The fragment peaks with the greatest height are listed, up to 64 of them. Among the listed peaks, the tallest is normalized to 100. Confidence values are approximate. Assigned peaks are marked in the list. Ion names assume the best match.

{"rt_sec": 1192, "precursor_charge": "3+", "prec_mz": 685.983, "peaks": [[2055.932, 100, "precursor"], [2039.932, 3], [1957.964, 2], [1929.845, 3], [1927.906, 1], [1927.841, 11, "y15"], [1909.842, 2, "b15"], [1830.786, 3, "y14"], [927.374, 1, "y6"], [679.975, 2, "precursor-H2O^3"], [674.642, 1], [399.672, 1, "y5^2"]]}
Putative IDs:
#1 KPGQSFQEQVEHY[Phospho]RDK (confidence 90%)
Mods: phosphorylation on Y13
Theoretical neutral mass: 2054.9211 Da
Explained intensity: 93%
Backbone bonds with an ion: 5 of 15
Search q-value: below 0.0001
Protein match: U2 snRNP-associated SURP motif-containing protein (U2SURP, O15042)
Organism: Homo sapiens
Residues the ladder does not order: G3-V10, H12-D15

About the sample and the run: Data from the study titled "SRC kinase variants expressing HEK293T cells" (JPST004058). Organism of origin: Homo sapiens. Conditions of this sample: strain: HEK293T; material: cell lysate; extract: TiO2 phosphopeptide enrichment. The digestion used trypsin.